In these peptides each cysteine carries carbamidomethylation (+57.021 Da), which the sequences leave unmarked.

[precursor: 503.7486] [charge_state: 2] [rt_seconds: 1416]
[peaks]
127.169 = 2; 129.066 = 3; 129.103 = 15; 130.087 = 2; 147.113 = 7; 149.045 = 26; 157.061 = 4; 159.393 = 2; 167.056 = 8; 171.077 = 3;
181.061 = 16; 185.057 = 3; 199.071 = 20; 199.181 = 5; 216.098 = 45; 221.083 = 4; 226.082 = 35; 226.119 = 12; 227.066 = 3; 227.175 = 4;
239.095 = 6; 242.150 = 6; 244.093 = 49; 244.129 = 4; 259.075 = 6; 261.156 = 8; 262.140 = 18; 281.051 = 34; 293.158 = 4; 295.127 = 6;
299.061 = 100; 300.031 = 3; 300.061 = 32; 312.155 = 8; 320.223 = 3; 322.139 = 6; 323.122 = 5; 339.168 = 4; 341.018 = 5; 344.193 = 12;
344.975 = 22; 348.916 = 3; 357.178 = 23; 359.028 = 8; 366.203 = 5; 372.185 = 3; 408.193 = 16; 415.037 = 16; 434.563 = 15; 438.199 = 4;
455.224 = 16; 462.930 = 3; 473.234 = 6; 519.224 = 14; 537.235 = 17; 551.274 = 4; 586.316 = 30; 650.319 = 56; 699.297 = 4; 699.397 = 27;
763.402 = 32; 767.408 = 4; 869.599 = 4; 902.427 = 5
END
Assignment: NEILEM[Oxidation]NK
Assignment confidence: high
Modifications: oxidation on M6 | Share of listed intensity explained: 43% | Cleavages seen: 6 of 7 | Protein: Keratin, type II cuticular Hb2 (KRT82, Q9NSB4) | Protein positions: 334-341 | Taxon: Homo sapiens
Annotation: 129.10 = y1-H2O+ | 130.09 = y1-NH3+ | 147.11 = y1+ | 216.10 = a2+ | 226.08 = b2-H2O+ | 227.07 = b2-NH3+ | 244.09 = b2+ | 244.13 = y2-NH3+ | 261.16 = y2+ | 339.17 = b3-H2O+ | 344.19 = y3-CH4SO+ | 357.18 = b3+ | 408.19 = y3+ | 473.23 = y4-CH4SO+ | 519.22 = y4-H2O+ | 537.24 = y4+ | 586.32 = y5-CH4SO+ | 650.32 = y5+ | 763.40 = y6+

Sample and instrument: Taxonomy: Homo sapiens. Digestion enzyme: trypsin. Fragmentation method: HCD.